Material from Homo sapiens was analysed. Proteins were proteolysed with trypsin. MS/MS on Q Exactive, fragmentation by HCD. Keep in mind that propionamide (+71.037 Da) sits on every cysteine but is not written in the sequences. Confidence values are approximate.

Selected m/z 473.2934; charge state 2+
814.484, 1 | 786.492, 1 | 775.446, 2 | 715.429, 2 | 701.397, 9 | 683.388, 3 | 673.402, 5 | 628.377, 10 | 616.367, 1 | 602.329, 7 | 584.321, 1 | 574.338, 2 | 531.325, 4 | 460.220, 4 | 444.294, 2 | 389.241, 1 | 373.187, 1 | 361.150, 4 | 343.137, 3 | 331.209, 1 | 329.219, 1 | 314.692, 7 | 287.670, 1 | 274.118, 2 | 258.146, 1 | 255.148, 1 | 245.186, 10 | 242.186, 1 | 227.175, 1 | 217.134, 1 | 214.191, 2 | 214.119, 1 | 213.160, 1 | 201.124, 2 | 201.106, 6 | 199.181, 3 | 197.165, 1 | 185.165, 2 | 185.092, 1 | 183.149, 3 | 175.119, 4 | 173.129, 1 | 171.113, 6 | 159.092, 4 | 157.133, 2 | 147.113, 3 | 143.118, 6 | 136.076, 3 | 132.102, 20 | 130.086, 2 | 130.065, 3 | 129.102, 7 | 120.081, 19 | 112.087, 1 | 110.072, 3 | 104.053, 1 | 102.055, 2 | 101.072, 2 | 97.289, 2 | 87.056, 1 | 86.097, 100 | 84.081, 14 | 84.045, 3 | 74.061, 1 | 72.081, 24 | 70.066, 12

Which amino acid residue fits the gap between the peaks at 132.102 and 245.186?
The separation is 113.084, consistent with leucine or isoleucine (L/I) at residue mass 113.084.

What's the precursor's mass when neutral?
Evaluating 2 × (m/z − 1.00728) gives 944.572 Da.

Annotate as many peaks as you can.
y1 (132.10), y2 (245.19), b2 (242.19), b3 (329.22), b5 (602.33), b6 (701.40), b7 (814.48), y2-H2O (227.18), b5-H2O (584.32), b6-H2O (683.39), a2 (214.19), a5 (574.34), a6 (673.40), a7 (786.49), internal LS-CO (173.13), internal VL-CO (185.17), internal LS (201.12), internal VL (213.16), internal SW (274.12), internal SSW-H2O (343.14), internal SSW (361.15), internal SWV (373.19), internal SSWV (460.22), immonium V (72.08), immonium K-NH3 (84.08), immonium L/I (86.10), immonium W (159.09)

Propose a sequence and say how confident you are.
KLSSWVLL (0.98)

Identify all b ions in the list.
b2, b3, b5, b6 and b7.

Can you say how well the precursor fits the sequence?
Since the calculated m/z is 473.2920, the error works out to +2.9 ppm.

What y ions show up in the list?
y1 and y2.